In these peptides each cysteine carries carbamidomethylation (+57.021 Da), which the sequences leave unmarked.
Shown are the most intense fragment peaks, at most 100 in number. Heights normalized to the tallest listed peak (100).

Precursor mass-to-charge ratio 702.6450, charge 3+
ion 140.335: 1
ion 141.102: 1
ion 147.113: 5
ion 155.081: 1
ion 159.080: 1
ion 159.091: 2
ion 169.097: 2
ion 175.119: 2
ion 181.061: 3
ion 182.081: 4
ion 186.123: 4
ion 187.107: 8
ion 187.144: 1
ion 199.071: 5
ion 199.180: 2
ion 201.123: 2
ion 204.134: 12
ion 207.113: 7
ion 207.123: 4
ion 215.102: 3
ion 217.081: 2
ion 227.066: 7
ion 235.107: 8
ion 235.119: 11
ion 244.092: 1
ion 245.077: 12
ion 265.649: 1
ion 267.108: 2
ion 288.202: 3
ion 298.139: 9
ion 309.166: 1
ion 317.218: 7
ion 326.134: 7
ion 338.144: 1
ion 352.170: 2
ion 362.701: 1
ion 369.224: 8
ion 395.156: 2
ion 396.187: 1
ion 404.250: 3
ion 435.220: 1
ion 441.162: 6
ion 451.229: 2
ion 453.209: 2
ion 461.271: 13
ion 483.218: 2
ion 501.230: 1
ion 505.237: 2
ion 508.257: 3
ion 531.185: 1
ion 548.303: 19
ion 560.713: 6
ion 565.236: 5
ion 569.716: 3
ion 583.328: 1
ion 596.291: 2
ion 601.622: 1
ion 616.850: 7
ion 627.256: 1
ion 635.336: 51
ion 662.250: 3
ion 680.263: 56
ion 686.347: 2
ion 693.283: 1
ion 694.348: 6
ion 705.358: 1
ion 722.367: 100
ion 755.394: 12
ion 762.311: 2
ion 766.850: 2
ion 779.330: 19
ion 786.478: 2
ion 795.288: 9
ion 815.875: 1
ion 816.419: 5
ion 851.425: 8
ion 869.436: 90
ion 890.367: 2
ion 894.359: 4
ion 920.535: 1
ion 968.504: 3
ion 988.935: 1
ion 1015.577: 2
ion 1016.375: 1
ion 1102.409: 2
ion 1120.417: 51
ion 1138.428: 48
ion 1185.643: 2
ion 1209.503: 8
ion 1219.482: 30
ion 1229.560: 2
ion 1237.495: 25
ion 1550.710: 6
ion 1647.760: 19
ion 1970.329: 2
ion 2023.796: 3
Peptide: EDVDPHSGADDVFSSSGSLGK
ID confidence: 99%
Mods: none; Chemical formula: C87H132N24O37; Calculated monoisotopic mass: 2104.9185 Da; Bonds covered: 15 of 20; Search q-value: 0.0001; From protein: MRG/MORF4L-binding protein (Mrgbp, Q9DAT2); Species: Mus musculus; Observed mass: 2104.913 Da; Residues whose order the peaks leave open: V3-D4, S7-D11
Peak identities: y_1 +K 147.113; y_2 +G 204.134; y_3 +L 317.218; y_4 +S 404.250; y_5 +G 461.271; y_6 +S 548.303; y_7 +S 635.336; y_8 +S 722.367; y_9 +F 869.436; y_9^2 435.220; y_10 +V 968.504; y_16 1550.710; y_17 +P 1647.760; y_20^2 +DVD 988.935; b_2 +ED 245.077; b_6 693.283; b_11 1138.428; b_11^2 569.716; b_12 +V 1237.495; y_2-H2O 186.123; y_2-NH3 187.107; y_6-H2O^2 265.649; y_7-H2O^2 309.166; y_9-H2O 851.425; y_16-H2O^2 766.850; y_17-NH3^2 815.875; b_2-H2O 227.066; b_3-H2O 326.134; b_4-H2O 441.162; b_6-H2O^2 338.144; b_7-H2O 762.311; b_9-H2O 890.367; b_11-H2O 1120.417; b_11-H2O^2 560.713; b_12-H2O 1219.482; a_2 217.081; a_12 1209.503; int(SL) 201.123; int(FS-CO) 207.113; int(PH-CO) 207.123; int(DV) 215.102; int(FS) 235.107; int(PH) 235.119; int(GAD) 244.092; int(PHSGAD) 565.236

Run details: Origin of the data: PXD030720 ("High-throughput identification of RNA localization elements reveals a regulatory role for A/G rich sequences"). The sample material stems from Mus musculus. Experimental condition: material: RNA pull-down eluate from differentiated neuronal cell lysate; extract: desthiobiotinylated RNA affinity purification. The proteins were cleaved with trypsin. Measurements were performed with Q Exactive HF as the instrument. The software merged each recognised isotope cluster into one peak at charge 1.